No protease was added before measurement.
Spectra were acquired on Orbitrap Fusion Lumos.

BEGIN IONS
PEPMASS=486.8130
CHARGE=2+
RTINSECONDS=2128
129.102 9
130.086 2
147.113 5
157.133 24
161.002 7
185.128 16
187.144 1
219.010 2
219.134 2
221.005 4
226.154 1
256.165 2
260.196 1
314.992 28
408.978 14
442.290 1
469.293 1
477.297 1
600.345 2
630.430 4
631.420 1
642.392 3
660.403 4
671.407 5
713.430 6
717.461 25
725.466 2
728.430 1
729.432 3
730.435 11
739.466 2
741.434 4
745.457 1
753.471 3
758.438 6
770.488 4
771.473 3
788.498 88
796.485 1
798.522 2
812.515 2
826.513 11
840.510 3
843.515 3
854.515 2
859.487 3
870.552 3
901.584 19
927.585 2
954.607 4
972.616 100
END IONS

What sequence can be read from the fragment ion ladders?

The precursor sits at m/z 486.8130 with charge 2+, so the neutral mass is 971.611 Da.

y-ion ladder, read starting at the C-terminus, from H2O plus a proton (19.018):
y1 147.113: +128.095 = K
y2 260.196: +113.083 = L/I
y 630.430: +370.234 = a stretch that the mass alone does not identify
y 717.461: +87.031 = S
y 788.498: +71.037 = A
y 901.584: +113.086 = L/I
From the last y ion to the intact peptide (MH+): 71.03 = A

We read the b series from the N-terminus, starting from a proton (1.007):
b2 185.128: +184.121 = a gap that could be A + L/I
b3 256.165: +71.037 = A
b 600.345: +344.180 = a stretch that the mass alone does not identify
b 713.430: +113.085 = L/I
b 826.513: +113.083 = L/I
Taking water and the last b ion from MH+ leaves 128.10 = K

b 600.345 plus y 630.430 differs from the neutral mass plus two protons by 257.15 = a gap that could be E + K, or R + T

These steps get as far as ALAS(257.15 Da)LLK, leaving the gaps open. Leu and Ile weigh the same, so both are written L.

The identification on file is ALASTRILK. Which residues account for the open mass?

257.15 Da is TR, whose residues add up to 257.149.
Total: 971.613 Da calculated, 971.611 Da from the precursor.

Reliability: very strong
Peak identities: y1 at 147.11 | y2 at 260.20 | y5 at 630.43 | y6 at 717.46 | y7 at 788.50 | y8 at 901.58 | b2 at 185.13 | b3 at 256.17 | b6 at 600.35 | b7 at 713.43 | b8 at 826.51 | y1-H2O at 129.10 | y1-NH3 at 130.09 | y7-H2O at 770.49 | y7-NH3 at 771.47 | y8-H2O(2+) at 442.29 | a2 at 157.13 | a8 at 798.52 | precursor at 972.62